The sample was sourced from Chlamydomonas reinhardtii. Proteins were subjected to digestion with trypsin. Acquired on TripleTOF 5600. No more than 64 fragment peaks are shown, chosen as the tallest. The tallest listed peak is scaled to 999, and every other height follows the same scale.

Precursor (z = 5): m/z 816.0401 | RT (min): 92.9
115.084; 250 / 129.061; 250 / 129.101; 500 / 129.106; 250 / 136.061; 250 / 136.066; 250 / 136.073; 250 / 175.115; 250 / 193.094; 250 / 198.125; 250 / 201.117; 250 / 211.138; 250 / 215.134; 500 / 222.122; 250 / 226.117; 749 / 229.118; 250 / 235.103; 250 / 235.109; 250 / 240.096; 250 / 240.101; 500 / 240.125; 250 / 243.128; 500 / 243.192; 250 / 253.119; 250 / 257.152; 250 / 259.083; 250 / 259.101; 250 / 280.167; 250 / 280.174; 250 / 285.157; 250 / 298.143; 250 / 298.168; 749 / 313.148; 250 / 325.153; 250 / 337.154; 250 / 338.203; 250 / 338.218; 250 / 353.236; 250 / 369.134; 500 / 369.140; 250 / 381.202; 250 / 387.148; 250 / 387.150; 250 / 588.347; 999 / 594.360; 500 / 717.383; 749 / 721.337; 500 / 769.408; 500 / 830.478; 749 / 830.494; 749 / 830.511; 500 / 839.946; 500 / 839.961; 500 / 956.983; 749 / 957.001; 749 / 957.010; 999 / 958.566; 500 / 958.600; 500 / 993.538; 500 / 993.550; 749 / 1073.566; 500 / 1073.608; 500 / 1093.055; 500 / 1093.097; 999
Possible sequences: {"EILKQPQSSPLSVEEQVASLYAGTNGYLDKLEVSQVR": "tentative"}
Fragment matches: 588.347 (y5); 717.383 (y6); 830.478 (y7); 958.566 (y8); 1073.608 (y9); 839.946 (y15(2+)); 956.983 (y17(2+)); 338.203 (b3-H2O); 594.360 (b5-H2O); 993.538 (b9-H2O); 1073.566 (b20-H2O(2+)); 369.140 (internal EEQ-H2O); 387.150 (internal EEQ); 136.073 (Imm-Y)